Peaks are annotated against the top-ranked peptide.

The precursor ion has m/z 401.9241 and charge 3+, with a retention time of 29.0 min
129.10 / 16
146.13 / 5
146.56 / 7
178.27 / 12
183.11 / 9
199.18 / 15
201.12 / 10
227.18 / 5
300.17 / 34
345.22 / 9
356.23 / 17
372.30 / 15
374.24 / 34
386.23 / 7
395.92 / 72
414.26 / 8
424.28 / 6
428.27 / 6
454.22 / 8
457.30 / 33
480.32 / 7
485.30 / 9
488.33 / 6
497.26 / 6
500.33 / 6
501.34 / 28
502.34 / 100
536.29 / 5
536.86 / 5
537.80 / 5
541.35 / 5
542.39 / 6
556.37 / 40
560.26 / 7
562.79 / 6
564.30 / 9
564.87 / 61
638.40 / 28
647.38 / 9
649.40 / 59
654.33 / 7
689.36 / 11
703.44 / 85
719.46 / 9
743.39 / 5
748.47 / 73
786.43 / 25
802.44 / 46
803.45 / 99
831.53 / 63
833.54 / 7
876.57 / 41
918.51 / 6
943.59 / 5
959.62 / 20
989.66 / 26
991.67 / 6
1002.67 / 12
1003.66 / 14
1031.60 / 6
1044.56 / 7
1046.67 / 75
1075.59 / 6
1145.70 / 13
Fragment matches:
  201.12 a2
  345.22 y3
  374.24 c3
  395.92 parent-H2O^3
  424.28 y7^2
  457.30 z4
  480.32 z8^2
  488.33 y8^2
  502.34 c4
  556.37 z5
  649.40 c5
  703.44 z6
  719.46 y6
  748.47 c6
  831.53 z7
  876.57 c7
  959.62 z8
  989.66 c8
  1046.67 c9
Shortlist: {"EVKKFVKIGR": "99%"}
Modifications: none; Theoretical neutral mass: 1202.7499 Da; Error: +0.5 ppm; Matched intensity: 55%; Backbone bonds with an ion: 8 of 9; Organism: Homo sapiens; Neutral mass: 1202.750 Da; Residues the ladder does not order: E1-V2

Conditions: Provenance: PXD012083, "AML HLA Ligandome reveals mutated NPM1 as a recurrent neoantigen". Organism: Homo sapiens. Conditions of this sample: clinical group: acute myeloid leukemia; extract: HLA-bound peptides (immunoprecipitation). No protease step here; the peptides were measured undigested. The fragments were produced by EThcD.